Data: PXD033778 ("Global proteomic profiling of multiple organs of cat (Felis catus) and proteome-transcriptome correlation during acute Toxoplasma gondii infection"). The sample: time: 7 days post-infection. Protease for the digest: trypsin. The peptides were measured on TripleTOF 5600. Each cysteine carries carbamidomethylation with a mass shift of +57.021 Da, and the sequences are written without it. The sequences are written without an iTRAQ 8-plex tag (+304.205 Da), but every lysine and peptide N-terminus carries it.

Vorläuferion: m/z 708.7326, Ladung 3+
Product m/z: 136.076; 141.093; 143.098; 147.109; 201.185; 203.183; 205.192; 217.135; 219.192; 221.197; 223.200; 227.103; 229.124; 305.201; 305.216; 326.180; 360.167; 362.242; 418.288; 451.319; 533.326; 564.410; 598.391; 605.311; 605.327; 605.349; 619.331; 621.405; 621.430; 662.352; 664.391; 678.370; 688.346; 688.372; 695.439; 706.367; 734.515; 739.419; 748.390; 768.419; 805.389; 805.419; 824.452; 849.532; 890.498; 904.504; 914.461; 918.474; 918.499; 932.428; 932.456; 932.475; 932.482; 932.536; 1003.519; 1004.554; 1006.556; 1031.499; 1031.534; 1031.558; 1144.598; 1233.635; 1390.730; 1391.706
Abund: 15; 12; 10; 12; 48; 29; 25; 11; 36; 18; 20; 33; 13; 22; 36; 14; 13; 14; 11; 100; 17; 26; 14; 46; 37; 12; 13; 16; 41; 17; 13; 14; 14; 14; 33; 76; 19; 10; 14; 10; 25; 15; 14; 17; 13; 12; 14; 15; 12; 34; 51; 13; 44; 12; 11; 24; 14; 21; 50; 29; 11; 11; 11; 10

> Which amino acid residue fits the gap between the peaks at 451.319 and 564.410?
Delta = 113.091; match: leucine or isoleucine (L/I) (residue mass 113.084).

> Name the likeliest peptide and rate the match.
GQDTPEVLMDIGLK
Conf.: 99%

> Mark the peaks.
| m/z | ion |
|---|---|
| 451.319 | y1 |
| 564.410 | y2 |
| 621.430 | y3 |
| 734.515 | y4 |
| 849.532 | y5 |
| 605.327 | b3 |
| 706.367 | b4 |
| 932.456 | b6 |
| 1031.534 | b7 |
| 1144.598 | b8 |
| 688.346 | b4-18 |
| 914.461 | b6-18 |
| 678.370 | a4 |
| 305.216 | cleaved tag |

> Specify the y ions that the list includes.
y1, y2, y3, y4 and y5.

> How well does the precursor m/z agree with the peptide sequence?
Calculated m/z: 708.7325; error: +0.1 ppm.

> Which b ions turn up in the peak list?
b3, b4, b6, b7 and b8.